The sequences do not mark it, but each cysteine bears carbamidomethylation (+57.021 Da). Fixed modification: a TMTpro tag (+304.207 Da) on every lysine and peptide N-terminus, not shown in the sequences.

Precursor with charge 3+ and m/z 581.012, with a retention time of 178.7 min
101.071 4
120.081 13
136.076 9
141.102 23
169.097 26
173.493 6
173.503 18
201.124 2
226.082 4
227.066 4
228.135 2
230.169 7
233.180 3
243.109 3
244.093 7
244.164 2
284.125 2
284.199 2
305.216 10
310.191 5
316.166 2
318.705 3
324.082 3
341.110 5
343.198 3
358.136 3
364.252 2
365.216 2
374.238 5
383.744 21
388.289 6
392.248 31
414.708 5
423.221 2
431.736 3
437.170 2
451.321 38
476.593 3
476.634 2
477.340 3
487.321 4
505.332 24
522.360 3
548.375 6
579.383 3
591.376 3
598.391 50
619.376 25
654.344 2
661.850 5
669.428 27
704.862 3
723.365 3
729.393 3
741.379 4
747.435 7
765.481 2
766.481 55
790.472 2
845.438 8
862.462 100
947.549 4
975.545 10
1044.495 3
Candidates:
  SLNQDIPAFK: 0.99
Modifications: only the fixed ones; Elemental formula: C67[13C]14H131N15[15N]4O22; Monoisotopic mass: 1740.0067 Da; Backbone bonds with an ion: 9 of 9; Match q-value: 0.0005; Protein match: Exportin-1 (Xpo1, Q6P5F9); Species: Mus musculus; Measured neutral mass: 1740.014 Da; Peptide ends: one end was not made by the enzyme; Order not fixed by the main ion series: none
Annotated peaks:
- imm(Q), 101.07
- imm(F), 120.08
- internal PA-CO, 141.10
- internal PA, 169.10
- internal LN, 228.14
- internal NQ, 243.11
- internal QD, 244.09
- whole tag, 305.22
- internal PAF, 316.17
- internal NQD, 358.14
- a1, 364.25
- y4^2+, 383.74
- b1, 392.25
- y1, 451.32
- a2, 477.34
- b2-H2O, 487.32
- b2, 505.33
- a3, 591.38
- y2, 598.39
- b3, 619.38
- y3, 669.43
- b4, 747.44
- y4, 766.48
- b5-NH3, 845.44
- b5, 862.46
- a6, 947.55
- b6, 975.55

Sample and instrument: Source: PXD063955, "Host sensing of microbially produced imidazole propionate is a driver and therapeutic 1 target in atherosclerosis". The sample was sourced from Mus musculus. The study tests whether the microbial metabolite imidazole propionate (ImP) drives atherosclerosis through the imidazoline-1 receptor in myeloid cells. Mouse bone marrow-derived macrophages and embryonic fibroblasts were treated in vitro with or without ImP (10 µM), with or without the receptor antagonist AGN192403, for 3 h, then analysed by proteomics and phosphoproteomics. Proteins were cut into peptides with trypsin. Spectra were recorded on Orbitrap Fusion using HCD fragmentation.